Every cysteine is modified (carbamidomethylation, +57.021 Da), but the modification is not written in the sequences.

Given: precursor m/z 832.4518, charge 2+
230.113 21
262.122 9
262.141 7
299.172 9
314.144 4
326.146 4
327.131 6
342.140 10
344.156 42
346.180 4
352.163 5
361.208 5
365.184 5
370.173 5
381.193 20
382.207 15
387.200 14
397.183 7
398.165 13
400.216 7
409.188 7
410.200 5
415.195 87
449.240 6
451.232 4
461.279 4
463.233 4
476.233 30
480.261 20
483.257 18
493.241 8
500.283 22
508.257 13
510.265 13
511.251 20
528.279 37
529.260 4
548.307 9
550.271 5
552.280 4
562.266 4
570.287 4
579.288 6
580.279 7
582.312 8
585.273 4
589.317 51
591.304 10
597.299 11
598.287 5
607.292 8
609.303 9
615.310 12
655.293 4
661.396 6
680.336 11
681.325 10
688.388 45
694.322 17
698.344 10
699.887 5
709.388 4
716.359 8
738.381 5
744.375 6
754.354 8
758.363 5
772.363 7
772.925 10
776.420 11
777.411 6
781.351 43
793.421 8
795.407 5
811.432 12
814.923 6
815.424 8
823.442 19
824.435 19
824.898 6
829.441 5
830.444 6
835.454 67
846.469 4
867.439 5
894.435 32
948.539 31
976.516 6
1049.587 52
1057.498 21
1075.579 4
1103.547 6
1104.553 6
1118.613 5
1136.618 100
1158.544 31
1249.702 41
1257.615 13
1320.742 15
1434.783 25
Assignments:
262.141  y2 +DK
361.208  y3 +V
476.233  y4 +D
589.317  y5 +L
688.388  y6 +V
835.454  y7 +F
948.539  y8 +I
1049.587  y9 +T
1136.618  y10 +S
1249.702  y11 +L
1320.742  y12 +A
1434.783  y13 +N
230.113  b2 +TQ
344.156  b3 +N
415.195  b4 +A
528.279  b5 +L
615.310  b6 +S
716.359  b7 +T
829.441  b8 +I
976.516  b9 +F
1075.579  b10 +V
1118.613  y10-H2O
709.388  y13-NH3²⁺
772.925  y14-H2O²⁺
326.146  b3-H2O
327.131  b3-NH3
397.183  b4-H2O
398.165  b4-NH3
510.265  b5-H2O
511.251  b5-NH3
597.299  b6-H2O
598.287  b6-NH3
698.344  b7-H2O
811.432  b8-H2O
387.200  a4
500.283  a5
823.442  prec-H2O²⁺
299.172  int NAL
314.144  int QNA
449.240  int STIF
461.279  int TIFV
Ranked matches:
1) TQNALSTIFVLDVDK, probability 0.99
Precursor error: +3.7 ppm | Cleavages seen: 12 of 14 | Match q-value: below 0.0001 | Measured neutral mass: 1662.889 Da | Order not fixed by the main ion series: T1-Q2, D14-K15
Probable co-eluting peptide: GFGFVTYLSSSMVDR (2+, m/z 833.40): b4 409.188, b5 508.257, b6 609.303, y6 694.322, b7 772.363, y7 781.351, y8 894.435, y9 1057.498, y10 1158.544, y11 1257.615

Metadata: The origin of the sample is Adineta vaga. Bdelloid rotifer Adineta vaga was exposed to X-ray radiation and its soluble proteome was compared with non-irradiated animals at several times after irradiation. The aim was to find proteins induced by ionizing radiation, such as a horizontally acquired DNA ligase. The sample: material: whole animal soluble protein extract. Protease: trypsin. MS used: timsTOF Pro.